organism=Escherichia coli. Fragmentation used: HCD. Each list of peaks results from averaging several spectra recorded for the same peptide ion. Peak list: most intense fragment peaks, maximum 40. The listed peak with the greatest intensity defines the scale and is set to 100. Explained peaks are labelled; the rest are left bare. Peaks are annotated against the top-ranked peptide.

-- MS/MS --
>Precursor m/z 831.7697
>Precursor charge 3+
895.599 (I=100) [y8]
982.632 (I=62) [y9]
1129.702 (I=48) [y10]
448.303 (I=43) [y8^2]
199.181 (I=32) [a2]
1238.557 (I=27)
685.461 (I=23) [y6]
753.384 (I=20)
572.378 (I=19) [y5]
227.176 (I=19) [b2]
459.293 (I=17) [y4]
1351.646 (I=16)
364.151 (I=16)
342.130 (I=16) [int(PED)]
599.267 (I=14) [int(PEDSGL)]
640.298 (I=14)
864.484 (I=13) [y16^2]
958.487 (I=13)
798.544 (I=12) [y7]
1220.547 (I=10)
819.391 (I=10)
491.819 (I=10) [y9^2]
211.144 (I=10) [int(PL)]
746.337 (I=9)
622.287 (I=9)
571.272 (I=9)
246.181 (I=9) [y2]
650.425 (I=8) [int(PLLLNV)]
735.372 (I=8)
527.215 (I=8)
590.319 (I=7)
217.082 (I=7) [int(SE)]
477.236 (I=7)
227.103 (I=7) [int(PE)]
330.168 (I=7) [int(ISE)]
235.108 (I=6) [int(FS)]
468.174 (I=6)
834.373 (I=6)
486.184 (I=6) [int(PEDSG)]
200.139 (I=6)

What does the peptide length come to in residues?
22 amino acid residues.

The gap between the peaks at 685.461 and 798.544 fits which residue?
That is a gap of 113.083, so it matches leucine or isoleucine (L/I) (residue mass 113.084).

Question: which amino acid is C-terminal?
K (lysine).

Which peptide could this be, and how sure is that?
LISEC[Carbamidomethyl]YPEDSGLFSPLLLNVVK
Probability: 99%
Other possibilities: none

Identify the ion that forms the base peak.
The peak at m/z 895.599 is the ion y8, which here means the last 8 residues (PLLLNVVK), charge 1+.

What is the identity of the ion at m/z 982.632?
Ion y9 is the peak at m/z 982.632: the last 9 residues (SPLLLNVVK), charge 1+.

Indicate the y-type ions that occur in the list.
y2, y4, y5, y6, y7, y8, y9, y10 and y16.

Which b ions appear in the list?
b2.